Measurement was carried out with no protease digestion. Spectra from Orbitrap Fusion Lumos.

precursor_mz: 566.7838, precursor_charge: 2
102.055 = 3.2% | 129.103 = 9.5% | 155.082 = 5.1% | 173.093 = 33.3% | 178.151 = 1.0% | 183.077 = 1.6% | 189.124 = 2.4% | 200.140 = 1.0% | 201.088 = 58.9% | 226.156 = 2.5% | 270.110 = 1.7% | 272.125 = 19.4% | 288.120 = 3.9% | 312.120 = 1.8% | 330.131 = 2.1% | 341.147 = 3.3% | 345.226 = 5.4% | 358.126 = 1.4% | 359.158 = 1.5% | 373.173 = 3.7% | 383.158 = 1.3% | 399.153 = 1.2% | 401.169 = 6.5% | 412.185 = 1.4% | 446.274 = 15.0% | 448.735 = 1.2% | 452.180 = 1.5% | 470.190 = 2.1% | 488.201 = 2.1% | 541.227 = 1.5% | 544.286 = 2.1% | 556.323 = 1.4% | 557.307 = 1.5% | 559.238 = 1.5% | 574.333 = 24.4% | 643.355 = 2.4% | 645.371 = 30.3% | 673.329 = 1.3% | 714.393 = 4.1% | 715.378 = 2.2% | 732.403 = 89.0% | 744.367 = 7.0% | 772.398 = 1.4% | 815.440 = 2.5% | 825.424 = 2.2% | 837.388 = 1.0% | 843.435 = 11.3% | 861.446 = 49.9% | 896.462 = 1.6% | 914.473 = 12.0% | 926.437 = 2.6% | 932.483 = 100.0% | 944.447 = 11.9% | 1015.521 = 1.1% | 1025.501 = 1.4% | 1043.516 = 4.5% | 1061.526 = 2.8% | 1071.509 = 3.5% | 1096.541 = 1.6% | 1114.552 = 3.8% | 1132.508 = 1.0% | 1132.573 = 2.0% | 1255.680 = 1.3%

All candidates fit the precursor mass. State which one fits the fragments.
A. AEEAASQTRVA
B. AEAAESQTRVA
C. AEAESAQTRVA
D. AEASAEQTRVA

(C)
b and y ions matched to peaks: 13 for A, 12 for B, 16 for C and 13 for D.

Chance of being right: 99%
Identified fragments: 102.055 [imm(E)]; 173.093 [a2]; 183.077 [b2-H2O]; 189.124 [y2]; 201.088 [b2]; 270.110 [int(AES-H2O)]; 272.125 [b3]; 288.120 [int(AES)]; 312.120 [int(EAE-H2O)]; 330.131 [int(EAE)]; 345.226 [y3]; 359.158 [int(AESA)]; 373.173 [a4]; 383.158 [b4-H2O]; 401.169 [b4]; 446.274 [y4]; 470.190 [b5-H2O]; 488.201 [b5]; 541.227 [b6-H2O]; 556.323 [y5-H2O]; 557.307 [y5-NH3]; 559.238 [b6]; 574.333 [y5]; 645.371 [y6]; 714.393 [y7-H2O]; 715.378 [y7-NH3]; 732.403 [y7]; 843.435 [y8-H2O]; 861.446 [y8]; 914.473 [y9-H2O]; 926.437 [b9-H2O]; 932.483 [y9]; 944.447 [b9]; 1015.521 [a10]; 1025.501 [b10-H2O]; 1043.516 [b10]; 1061.526 [y10]